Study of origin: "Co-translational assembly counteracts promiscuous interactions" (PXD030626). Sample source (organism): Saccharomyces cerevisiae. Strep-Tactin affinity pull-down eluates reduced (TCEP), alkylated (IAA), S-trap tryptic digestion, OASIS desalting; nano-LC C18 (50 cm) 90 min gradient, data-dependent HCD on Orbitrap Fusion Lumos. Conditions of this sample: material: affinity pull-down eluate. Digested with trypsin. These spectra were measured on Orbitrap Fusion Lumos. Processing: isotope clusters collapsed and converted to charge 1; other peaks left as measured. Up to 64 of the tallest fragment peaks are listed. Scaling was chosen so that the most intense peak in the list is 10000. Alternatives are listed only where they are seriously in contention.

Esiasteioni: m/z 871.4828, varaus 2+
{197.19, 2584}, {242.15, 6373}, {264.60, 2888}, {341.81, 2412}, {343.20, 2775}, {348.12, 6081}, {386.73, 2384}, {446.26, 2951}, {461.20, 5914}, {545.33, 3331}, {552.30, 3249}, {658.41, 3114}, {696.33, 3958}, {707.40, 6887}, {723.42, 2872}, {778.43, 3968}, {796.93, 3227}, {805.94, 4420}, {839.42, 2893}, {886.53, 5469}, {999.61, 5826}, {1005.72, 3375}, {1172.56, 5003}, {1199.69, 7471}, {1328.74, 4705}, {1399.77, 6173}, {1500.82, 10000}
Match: IQTAEEALDLIVDAIK (prob. 99%)
Modifications: none | Formula: C77H132N18O27 | Theoretical neutral mass: 1740.9509 Da | Precursor error: +0.1 ppm | Share of listed intensity explained: 54% | Cleavages seen: 9 of 15 | Neutral mass: 1740.951 Da | Peptide ends: one end was not made by the enzyme | Residues whose order the peaks leave open: I1-Q2, E6-A7, D9-L10, D13-K16
Ion assignments: 1500.82 y14, 1199.69 y11, 242.15 b2, 1399.77 y13, 999.61 y9, 886.53 y8, 1328.74 y12, 805.94 y15-H2O^2, 545.33 y5, 658.41 y6, 446.26 y4, 839.42 b8-NH3, 343.20 b3